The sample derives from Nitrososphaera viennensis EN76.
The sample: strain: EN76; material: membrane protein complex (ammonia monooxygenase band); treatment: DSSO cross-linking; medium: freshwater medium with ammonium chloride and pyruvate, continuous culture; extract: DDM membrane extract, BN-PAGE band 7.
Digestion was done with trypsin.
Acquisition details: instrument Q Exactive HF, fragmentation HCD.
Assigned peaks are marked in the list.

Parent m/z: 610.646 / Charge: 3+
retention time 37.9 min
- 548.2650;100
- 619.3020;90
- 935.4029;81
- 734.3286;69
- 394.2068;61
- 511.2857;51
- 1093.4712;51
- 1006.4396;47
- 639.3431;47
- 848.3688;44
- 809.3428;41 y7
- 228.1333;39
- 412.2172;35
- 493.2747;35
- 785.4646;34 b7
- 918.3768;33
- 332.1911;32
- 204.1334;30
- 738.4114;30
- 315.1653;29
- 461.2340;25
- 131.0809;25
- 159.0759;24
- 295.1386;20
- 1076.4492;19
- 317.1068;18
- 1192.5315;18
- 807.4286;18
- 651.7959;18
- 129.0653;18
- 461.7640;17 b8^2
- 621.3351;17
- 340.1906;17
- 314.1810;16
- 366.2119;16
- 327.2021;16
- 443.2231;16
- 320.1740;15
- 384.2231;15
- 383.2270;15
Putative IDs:
  SRPVVFVHVSGPM[Dioxidation]ETR | very low, 35%
Measured neutral mass: 1828.916 Da